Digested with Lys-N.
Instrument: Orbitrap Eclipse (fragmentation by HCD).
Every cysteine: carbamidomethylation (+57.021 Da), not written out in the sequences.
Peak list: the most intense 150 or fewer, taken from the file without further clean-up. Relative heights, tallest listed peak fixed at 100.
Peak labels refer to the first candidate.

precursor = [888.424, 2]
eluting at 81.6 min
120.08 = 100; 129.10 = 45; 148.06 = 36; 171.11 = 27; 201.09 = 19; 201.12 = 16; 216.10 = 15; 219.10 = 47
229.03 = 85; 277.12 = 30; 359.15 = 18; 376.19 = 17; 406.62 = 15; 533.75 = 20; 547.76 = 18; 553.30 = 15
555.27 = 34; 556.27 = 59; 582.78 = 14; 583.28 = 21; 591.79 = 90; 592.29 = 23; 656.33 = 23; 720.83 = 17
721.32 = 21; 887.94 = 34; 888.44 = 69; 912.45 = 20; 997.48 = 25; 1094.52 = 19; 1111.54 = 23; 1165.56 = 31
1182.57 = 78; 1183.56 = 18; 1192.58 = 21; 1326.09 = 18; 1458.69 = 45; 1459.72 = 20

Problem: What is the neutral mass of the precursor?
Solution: Mass (neutral) 1774.833 Da, computed as (m/z − 1.00728) × 2.

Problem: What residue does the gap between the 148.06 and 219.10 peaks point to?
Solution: The step is 71.04; alanine (A) has residue mass 71.04 and matches it.

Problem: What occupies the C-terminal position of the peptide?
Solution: Glutamate, written E.

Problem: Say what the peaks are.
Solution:
y1 148.06
y2 219.10
b3 359.15
b5 555.27
b6 656.33
b9 997.48
b10 1111.54
b10(2+) 556.27
b11 1182.57
b11(2+) 591.79
b13 1458.69
y2-18 201.09
b10-17 1094.52
b10-17(2+) 547.76
b11-17 1165.56
b11-18(2+) 582.78
b11-17(2+) 583.28
b13-18(2+) 720.83
b13-17(2+) 721.32
int VA 171.11
int VT 201.12
int FE 277.12
int FEV 376.19
F immonium 120.08
b11(2+) 13C 592.29
b11 13C 1183.56

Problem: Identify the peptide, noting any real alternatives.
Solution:
#1 KDDPVTNLNNAFEVAE (99%)

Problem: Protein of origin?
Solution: Alpha-actinin-4 (ACTN4, O43707), residues 217 to 232.

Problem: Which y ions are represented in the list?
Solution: y1 and y2.

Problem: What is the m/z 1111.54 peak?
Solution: m/z 1111.54 is assigned as b10, that is, the first 10 residues (KDDPVTNLNN), charge 1+.